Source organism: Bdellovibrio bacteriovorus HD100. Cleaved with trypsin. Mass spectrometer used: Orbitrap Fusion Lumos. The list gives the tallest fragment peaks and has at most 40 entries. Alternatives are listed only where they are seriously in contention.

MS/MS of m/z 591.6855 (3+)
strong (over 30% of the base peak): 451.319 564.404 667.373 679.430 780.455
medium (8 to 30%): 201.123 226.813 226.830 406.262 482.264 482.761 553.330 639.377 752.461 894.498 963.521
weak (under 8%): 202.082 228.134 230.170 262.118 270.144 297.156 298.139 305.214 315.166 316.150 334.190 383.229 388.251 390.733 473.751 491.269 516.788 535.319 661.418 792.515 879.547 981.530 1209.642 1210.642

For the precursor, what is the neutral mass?
A neutral mass of 1772.035 Da follows from (m/z − 1.00728) × 3.

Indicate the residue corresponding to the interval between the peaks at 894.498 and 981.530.
That is a gap of 87.032, so it matches serine (S) (residue mass 87.032).

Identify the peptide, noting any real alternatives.
[TMTpro]-TFNLNSLDIK[TMTpro] (confident, 99%)

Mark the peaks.
  451.319 y1
  564.404 y2
  679.430 y3
  792.515 y4
  879.547 y5
  406.262 b1
  553.330 b2
  667.373 b3
  780.455 b4
  894.498 b5
  981.530 b6
  1209.642 b8
  661.418 y3-H2O
  388.251 y4-NH3^2
  535.319 b2-H2O
  963.521 b6-H2O
  639.377 a3
  752.461 a4
  201.123 int SL
  202.082 int NS
  228.134 int NL
  262.118 int FN
  297.156 int LNS-H2O
  298.139 int SLD-H2O
  315.166 int LNS
  316.150 int SLD
  305.214 tag ion
  1210.642 b8 isotope

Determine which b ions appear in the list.
b1, b2, b3, b4, b5, b6 and b8.